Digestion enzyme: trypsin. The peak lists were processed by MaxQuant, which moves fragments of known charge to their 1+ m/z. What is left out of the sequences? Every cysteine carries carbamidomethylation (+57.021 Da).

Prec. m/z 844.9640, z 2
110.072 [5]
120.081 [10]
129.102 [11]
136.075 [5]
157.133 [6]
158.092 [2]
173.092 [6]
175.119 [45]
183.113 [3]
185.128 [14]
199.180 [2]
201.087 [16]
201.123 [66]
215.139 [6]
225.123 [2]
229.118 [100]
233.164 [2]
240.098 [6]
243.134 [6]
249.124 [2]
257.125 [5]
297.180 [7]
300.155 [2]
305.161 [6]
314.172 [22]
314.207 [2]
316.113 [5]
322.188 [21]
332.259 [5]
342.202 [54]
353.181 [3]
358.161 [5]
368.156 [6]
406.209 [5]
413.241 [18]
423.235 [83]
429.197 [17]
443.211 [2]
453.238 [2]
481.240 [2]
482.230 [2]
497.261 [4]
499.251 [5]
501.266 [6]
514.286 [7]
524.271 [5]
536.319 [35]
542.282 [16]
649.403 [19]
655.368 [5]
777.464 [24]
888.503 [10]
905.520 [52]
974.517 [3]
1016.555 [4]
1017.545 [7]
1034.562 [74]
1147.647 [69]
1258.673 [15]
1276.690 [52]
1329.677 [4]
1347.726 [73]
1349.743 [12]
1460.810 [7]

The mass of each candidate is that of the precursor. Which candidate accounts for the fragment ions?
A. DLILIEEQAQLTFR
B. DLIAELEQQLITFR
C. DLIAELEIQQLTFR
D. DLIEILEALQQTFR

B, DLIAELEQQLITFR. Tally of matched b and y ions: 8 for A, 17 for B, 15 for C and 7 for D.

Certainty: confident
Assigned peaks:
m/z 120.081: Imm-F
m/z 157.133: IA-CO internal
m/z 158.092: y1-NH3
m/z 173.092: AE-CO internal
m/z 175.119: y1
m/z 185.128: IA internal
m/z 201.087: AE internal
m/z 201.123: a2
m/z 215.139: IT internal
m/z 225.123: EL-H2O internal
m/z 229.118: b2
m/z 243.134: EL internal
m/z 249.124: TF internal
m/z 257.125: QQ internal
m/z 305.161: y2-NH3
m/z 314.172: IAE internal
m/z 314.207: a3
m/z 322.188: y2
m/z 342.202: b3
m/z 406.209: y3-NH3
m/z 413.241: b4
m/z 423.235: y3
m/z 443.211: AELE internal
m/z 499.251: LEQQ internal
m/z 514.286: a5
m/z 524.271: b5-H2O
m/z 536.319: y4
m/z 542.282: b5
m/z 649.403: y5
m/z 655.368: b6
m/z 777.464: y6
m/z 905.520: y7
m/z 1016.555: y8-H2O
m/z 1017.545: y8-NH3
m/z 1034.562: y8
m/z 1147.647: y9
m/z 1258.673: y10-H2O
m/z 1276.690: y10
m/z 1347.726: y11
m/z 1460.810: y12